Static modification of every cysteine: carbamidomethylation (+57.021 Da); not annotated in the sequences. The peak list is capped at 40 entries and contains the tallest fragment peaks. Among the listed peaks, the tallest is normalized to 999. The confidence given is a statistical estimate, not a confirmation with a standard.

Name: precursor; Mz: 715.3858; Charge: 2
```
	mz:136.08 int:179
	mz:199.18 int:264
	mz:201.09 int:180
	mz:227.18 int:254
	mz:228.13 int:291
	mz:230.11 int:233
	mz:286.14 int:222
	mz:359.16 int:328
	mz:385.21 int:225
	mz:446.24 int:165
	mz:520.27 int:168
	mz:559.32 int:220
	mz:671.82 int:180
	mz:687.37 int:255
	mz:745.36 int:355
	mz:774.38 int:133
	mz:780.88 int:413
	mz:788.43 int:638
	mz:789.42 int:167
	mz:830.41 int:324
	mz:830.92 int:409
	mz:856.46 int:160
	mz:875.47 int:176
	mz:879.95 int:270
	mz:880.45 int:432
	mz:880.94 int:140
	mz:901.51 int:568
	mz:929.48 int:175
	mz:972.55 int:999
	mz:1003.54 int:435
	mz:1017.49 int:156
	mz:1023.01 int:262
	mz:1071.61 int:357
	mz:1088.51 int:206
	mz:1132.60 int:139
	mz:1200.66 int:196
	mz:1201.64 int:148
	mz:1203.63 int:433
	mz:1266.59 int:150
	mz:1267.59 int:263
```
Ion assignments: y5 (446.24), y6 +L (559.32), y7 +Q (687.37), y8 +T (788.43), y9 +L (901.51), y10 +A (972.55), y11 +V (1071.61), y12 +E (1200.66), b3 +SAA (230.11), b4 +E (359.16)
Peptide call: SAAEVALTQLNAGGK 0.99
Elemental formula: C60H104N18O22
Calculated mass: 1428.7573 Da
Mass error: -0.1 ppm
Cleavages seen: 8 of 14
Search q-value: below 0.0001
Protein's organism: Ferrimicrobium acidiphilum
Measured neutral mass: 1428.757 Da

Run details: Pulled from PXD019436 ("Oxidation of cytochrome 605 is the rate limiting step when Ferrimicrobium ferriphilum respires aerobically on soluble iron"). Sample: Ferrimicrobium acidiphilum DSM 19497. Conditions of this sample: strain: DSM 19497; material: cells. For digestion, trypsin was used. The peptide ions were fragmented by HCD; the mass spectrometer was Orbitrap Fusion.